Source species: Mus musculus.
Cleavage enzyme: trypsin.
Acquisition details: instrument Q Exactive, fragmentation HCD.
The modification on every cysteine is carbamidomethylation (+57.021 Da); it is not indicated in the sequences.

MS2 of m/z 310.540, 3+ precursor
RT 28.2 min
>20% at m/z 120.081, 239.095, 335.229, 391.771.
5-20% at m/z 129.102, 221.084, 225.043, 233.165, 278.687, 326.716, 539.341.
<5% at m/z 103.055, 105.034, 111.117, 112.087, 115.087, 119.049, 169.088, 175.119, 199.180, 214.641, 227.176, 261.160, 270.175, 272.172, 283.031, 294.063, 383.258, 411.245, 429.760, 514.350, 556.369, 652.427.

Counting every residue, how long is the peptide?
Its length is 7 residues.

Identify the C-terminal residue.
R = arginine.

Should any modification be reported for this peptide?
No modification to report.

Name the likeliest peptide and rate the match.
- FLLKRPR (confidence 0.99)

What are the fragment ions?
imm(R-NH3): 112.087
imm(F): 120.081
y1: 175.119
int LL-CO: 199.180
y3 2+: 214.641
int LL: 227.176
a2: 233.165
b2: 261.160
y4-NH3 2+: 270.175
y2: 272.172
y4 2+: 278.687
y5-NH3 2+: 326.716
y5 2+: 335.229
y6-NH3 2+: 383.258
y6 2+: 391.771
y3-NH3: 411.245
y4-NH3: 539.341
y4: 556.369
y5-NH3: 652.427